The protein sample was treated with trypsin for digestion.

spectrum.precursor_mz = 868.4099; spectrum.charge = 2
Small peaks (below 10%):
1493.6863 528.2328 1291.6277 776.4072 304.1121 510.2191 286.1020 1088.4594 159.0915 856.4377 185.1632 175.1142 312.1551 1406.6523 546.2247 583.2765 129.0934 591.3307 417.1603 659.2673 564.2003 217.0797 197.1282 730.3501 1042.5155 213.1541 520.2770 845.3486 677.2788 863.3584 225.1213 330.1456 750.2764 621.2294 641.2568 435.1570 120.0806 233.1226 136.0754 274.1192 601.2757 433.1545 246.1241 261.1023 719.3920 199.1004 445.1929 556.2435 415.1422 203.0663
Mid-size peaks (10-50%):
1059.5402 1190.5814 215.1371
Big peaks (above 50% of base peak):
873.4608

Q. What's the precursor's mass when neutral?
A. Evaluating 2 × (m/z − 1.00728) gives 1734.805 Da.

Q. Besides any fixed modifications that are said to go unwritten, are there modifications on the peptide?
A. The answer is no.

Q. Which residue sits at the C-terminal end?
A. Arginine (R).

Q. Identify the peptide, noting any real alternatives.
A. EISDTMWPGQAMTLR (confidence 99%)

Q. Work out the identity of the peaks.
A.
159.0915 W immonium
203.0663 internal-SD
215.1371 a(2)
217.0797 internal-DT
225.1213 b(2)-H2O
286.1020 internal-SDT-H2O
304.1121 internal-SDT
312.1551 b(3)-H2O
435.1570 internal-SDTM
445.1929 b(4)
528.2328 b(5)-H2O
591.3307 y(5)
659.2673 b(6)-H2O
677.2788 b(6)
719.3920 y(6)
776.4072 y(7)
845.3486 b(7)-H2O
856.4377 y(8)-NH3
863.3584 b(7)
873.4608 y(8)
1042.5155 y(9)-NH3
1059.5402 y(9)
1190.5814 y(10)
1291.6277 y(11)
1406.6523 y(12)
1493.6863 y(13)

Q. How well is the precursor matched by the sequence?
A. m/z calculated: 868.4107. Resulting error: -1.0 ppm.

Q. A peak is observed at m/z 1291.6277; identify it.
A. The signal at m/z 1291.6277 is annotated y(11): the last 11 residues (TMWPGQAMTLR), charge 1+.

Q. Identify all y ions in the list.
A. y5, y6, y7, y8, y9, y10, y11, y12 and y13.

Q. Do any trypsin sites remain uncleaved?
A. None were missed.